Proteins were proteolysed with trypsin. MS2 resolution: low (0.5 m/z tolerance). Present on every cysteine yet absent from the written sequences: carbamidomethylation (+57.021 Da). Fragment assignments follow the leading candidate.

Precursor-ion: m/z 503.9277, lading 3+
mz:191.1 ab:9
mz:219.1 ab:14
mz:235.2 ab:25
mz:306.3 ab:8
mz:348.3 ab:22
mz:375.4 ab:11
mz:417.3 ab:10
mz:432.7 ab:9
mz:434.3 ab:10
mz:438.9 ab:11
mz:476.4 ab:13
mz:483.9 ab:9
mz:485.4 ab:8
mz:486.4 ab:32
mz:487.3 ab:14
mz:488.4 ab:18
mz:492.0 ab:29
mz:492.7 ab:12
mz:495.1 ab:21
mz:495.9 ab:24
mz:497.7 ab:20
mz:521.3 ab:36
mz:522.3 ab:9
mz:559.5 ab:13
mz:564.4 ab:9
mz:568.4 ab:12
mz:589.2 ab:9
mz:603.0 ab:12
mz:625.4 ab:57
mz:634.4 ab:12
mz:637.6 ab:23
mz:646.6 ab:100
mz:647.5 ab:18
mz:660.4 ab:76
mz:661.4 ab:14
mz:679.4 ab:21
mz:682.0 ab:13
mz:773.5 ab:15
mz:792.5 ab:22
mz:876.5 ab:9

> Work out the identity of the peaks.
m/z 646.6: y11++
m/z 521.3: y4
m/z 486.4: b9-H2O++
m/z 219.1: b2
m/z 682.0: y12++
m/z 634.4: y5
m/z 603.0: y10++ or b11++
m/z 438.9: b8++
m/z 375.4: y6++
m/z 434.3: y3
m/z 522.3: y4 isotope
m/z 191.1: a2
m/z 876.5: b8
m/z 306.3: y2 or b3

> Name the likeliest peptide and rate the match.
FASLKDVDLSQMR
Conf.: 0.99

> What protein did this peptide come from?
SH2 domain-containing protein (A0A8W8IUA1), residues 46 to 58 (not unique: other genes encoding it, 4).